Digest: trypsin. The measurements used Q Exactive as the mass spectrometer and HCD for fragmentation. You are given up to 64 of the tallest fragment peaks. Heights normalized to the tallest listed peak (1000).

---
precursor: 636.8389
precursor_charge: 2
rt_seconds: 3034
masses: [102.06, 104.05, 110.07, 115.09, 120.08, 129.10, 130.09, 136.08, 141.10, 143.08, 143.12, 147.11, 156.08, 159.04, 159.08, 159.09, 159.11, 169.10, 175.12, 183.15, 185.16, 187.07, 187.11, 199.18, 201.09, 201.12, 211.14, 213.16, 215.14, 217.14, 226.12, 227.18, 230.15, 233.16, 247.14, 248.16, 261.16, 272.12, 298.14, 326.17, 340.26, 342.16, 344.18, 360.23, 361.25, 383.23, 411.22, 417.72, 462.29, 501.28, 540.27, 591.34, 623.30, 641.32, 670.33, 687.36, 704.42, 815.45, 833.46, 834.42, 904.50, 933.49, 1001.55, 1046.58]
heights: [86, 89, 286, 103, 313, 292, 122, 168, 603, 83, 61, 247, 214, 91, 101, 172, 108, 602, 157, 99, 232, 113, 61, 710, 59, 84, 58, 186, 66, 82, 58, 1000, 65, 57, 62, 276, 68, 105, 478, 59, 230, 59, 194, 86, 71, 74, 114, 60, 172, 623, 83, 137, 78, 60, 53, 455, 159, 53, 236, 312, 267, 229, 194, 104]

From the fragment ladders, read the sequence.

Precursor neutral mass is 1271.663 Da (m/z 636.8389, charge state 2+).

y ladder from the C-terminus, baseline water + proton = 19.018:
y1 147.11: +128.09 = K
y2 248.16: +101.05 = T
y3 361.25: +113.09 = L/I
y4 462.29: +101.04 = T
y5 591.34: +129.05 = E
y6 704.42: +113.08 = L/I
y7 833.46: +129.04 = E
y8 904.50: +71.04 = A
y9 1001.55: +97.05 = P
MH+ - last y ion: 271.12 = a gap consistent with D + R

Starting from a proton (1.007), the b series reads from the N-terminus:
b1 159.04: +158.03 = D with the terminal +43.01
b2 272.12: +113.08 = L/I

The peptide [+43.0058]-DIPAEIETLTK is the match, with a theoretical mass of 1271.661 Da. Note that the steps do not separate L from I.

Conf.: 85%
Fragment ions: 102.06 (Imm-E); 129.10 (y1-H2O); 130.09 (y1-NH3); 147.11 (y1); 159.04 (b1); 230.15 (y2-H2O); 248.16 (y2); 272.12 (b2); 298.14 (int. PAE); 326.17 (int. IET-H2O); 344.18 (int. IET); 361.25 (y3); 411.22 (int. IPAE); 462.29 (y4); 501.28 (y9^2); 540.27 (int. PAEIE); 591.34 (y5); 641.32 (int. PAEIET); 704.42 (y6); 815.45 (y7-H2O); 833.46 (y7); 904.50 (y8); 1001.55 (y9)